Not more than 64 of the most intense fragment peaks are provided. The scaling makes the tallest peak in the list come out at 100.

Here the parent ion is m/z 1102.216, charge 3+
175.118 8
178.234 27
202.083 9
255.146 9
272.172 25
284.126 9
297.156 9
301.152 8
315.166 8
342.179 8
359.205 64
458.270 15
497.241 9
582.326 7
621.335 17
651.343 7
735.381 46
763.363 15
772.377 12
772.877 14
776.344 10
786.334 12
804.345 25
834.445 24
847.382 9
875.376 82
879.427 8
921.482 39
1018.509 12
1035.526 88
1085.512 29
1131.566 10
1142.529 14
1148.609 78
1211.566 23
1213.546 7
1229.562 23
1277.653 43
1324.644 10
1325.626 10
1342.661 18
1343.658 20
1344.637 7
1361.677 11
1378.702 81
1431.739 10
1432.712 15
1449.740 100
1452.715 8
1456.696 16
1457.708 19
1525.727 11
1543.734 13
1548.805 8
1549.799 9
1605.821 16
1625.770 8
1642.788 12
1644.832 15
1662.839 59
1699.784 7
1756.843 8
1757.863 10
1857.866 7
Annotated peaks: 175.118 (y1+) | 202.083 (internal-NS) | 255.146 (y2-NH3+) | 272.172 (y2+) | 297.156 (internal-SLN-H2O) | 301.152 (internal-NSV) | 315.166 (internal-SLN) | 342.179 (y3-NH3+) | 359.205 (y3+) | 458.270 (y4+) | 582.326 (internal-PLGSLN) | 621.335 (y5+) | 735.381 (y6+) | 763.363 (b15-H2O++) | 772.377 (b15++) | 772.877 (b15++ isotope) | 776.344 (a7+) | 786.334 (b7-H2O+) | 804.345 (b7+) | 834.445 (y7+) | 847.382 (a8+) | 875.376 (b8+) | 921.482 (y8+) | 1018.509 (y9-NH3+) | 1035.526 (y9+) | 1085.512 (b10+) | 1131.566 (y10-NH3+) | 1142.529 (b11+) | 1148.609 (y10+) | 1211.566 (b12-H2O+) | 1229.562 (b12+) | 1277.653 (y11+) | 1324.644 (b13-H2O+) | 1342.661 (b13+) | 1343.658 (b13+ isotope) | 1361.677 (y12-NH3+) | 1378.702 (y12+) | 1431.739 (y13-H2O+) | 1432.712 (y13-NH3+) | 1449.740 (y13+) | 1456.696 (b14+) | 1457.708 (b14+ isotope) | 1525.727 (b15-H2O+) | 1543.734 (b15+) | 1548.805 (y14+) | 1549.799 (y14+ isotope) | 1605.821 (y15+) | 1625.770 (b16-NH3+) | 1642.788 (b16+) | 1644.832 (y16-H2O+) | 1662.839 (y16+) | 1756.843 (b18+)
Putative IDs:
1) AAEYMTHAPLGSLNSVGGVATEINSVNYVSPR [confident]
Molecular formula: C143H226N40O48S
Calculated monoisotopic mass: 3303.6194 Da
Share of listed intensity explained: 92%
Backbone bonds with an ion: 24 of 31
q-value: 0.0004

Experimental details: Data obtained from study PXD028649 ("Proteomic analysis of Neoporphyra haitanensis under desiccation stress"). Organism: Pyropia haitanensis. Experimental condition: material: thalli; treatment: desiccation to 5% relative water content. Proteolytic enzyme: trypsin. MS2 spectra: HCD, acquired on Orbitrap Fusion Lumos.